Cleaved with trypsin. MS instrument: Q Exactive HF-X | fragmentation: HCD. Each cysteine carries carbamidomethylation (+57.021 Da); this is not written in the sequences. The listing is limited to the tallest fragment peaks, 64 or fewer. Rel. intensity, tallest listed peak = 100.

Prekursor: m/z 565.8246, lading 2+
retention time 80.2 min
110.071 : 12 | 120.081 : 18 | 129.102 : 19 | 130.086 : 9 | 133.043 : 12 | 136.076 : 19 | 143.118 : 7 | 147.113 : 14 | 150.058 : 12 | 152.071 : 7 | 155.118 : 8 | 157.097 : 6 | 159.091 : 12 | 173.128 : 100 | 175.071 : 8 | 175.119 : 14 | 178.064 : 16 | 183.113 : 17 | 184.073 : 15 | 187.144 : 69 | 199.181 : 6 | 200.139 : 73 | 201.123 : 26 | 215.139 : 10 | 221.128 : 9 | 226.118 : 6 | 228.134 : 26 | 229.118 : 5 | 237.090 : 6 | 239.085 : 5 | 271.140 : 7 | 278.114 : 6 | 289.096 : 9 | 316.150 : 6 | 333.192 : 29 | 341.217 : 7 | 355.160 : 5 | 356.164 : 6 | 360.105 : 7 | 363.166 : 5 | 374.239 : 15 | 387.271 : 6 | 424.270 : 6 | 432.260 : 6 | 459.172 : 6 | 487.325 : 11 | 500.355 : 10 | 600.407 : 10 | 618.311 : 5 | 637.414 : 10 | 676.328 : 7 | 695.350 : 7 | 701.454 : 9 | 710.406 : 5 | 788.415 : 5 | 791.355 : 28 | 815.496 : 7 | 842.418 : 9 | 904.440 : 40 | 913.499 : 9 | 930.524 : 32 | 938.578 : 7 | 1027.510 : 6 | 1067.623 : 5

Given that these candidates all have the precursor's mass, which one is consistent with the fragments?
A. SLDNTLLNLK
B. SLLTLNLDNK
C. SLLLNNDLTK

SLDNTLLNLK, labeled A.

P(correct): 99%
Matched peaks: 147.113 (y1), 374.239 (y3), 487.325 (y4), 600.407 (y5), 701.454 (y6), 815.496 (y7), 930.524 (y8), 201.123 (b2), 316.150 (b3), 129.102 (y1-H2O), 130.086 (y1-NH3), 913.499 (y8-NH3), 183.113 (b2-H2O), 173.128 (a2)
Probable co-eluting peptide: NLIDEDVWK (2+), giving 228.134 (b2), 333.192 (y2), 341.217 (b3), 432.260 (y3), 676.328 (y5), 791.355 (y6), 904.440 (y7)